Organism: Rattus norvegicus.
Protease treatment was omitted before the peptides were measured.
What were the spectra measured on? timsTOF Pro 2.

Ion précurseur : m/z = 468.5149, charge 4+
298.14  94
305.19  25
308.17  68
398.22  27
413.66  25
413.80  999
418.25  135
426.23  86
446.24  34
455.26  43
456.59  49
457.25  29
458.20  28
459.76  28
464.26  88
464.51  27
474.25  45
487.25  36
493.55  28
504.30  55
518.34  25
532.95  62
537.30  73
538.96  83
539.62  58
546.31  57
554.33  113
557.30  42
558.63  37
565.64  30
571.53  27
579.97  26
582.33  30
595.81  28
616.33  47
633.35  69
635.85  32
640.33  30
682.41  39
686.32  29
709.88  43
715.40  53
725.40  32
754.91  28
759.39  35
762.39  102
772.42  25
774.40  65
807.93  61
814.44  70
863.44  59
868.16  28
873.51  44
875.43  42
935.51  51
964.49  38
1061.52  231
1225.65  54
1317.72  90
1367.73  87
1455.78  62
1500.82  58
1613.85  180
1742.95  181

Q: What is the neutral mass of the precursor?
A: Using (m/z − 1.00728) × 4, the mass is 1870.030 Da.

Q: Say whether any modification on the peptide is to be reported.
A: No, nothing to report.

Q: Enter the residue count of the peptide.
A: 17 residues in total.

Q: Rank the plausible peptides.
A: KKPAEKKPTTEEKKSAA - 99%

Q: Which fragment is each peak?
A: 504.30: y5, 633.35: y6, 762.39: y7, 863.44: y8, 964.49: y9, 1061.52: y10, 1317.72: y12, 759.39: y14++, 807.93: y15++, 538.96: y15+++, 1742.95: y16, 554.33: b5, 682.41: b6, 1367.73: b12, 456.59: b12+++, 616.33: y6-NH3, 308.17: y6-H2O++, 537.30: b5-NH3, 464.26: p-NH3++++, 298.14: int(PAE), 426.23: int(KPAE), 686.32: int(PTTEEK), 464.51: p-NH3++++ isotope

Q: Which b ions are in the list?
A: b5, b6 and b12.